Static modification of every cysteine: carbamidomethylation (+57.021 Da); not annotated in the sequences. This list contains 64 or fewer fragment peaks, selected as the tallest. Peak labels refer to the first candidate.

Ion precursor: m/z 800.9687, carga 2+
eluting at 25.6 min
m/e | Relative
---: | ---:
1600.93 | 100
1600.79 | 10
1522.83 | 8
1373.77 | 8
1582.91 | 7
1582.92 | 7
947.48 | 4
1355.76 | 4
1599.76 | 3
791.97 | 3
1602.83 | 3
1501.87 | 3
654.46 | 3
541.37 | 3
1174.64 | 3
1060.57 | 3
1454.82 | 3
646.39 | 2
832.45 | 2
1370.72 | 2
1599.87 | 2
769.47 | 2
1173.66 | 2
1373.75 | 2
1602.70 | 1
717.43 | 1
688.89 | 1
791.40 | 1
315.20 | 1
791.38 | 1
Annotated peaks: 646.39 is y6 | 717.43 is y7 +A | 832.45 is y8 +D | 947.48 is y9 +N[Deamidated] | 1060.57 is y10 +I | 1173.66 is y11 +I | 1373.77 is y13 +SI | 1501.87 is y14 +K | 315.20 is b3 +VKS | 541.37 is b5 +II | 654.46 is b6 +I | 769.47 is b7 +N[Deamidated] | 1355.76 is b13 | 1454.82 is b14 +V | 791.97 is parent-18^2+ | 1600.93 is parent
First choice: VKSIIIN[Deamidated]DASGKQVK
Confidence: 99%
Other possibilities: none
Mods: deamidation on N7
Formula: C70H125N19O23
Mass error: +2.0 ppm
Share of listed intensity explained: 74%
Bonds covered: 11 of 14
Species: Chryseobacterium nematophagum
Residues whose order the peaks leave open: S10-Q13

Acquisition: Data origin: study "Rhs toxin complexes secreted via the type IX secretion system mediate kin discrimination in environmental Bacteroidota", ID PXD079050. Biological source: Chryseobacterium nematophagum. Experimental condition: material: culture supernatant (secreted proteins); genotype: wild type; time: overnight culture; extract: TCA precipitation. Peptides were generated by digestion with trypsin. The instrument was timsTOF HT.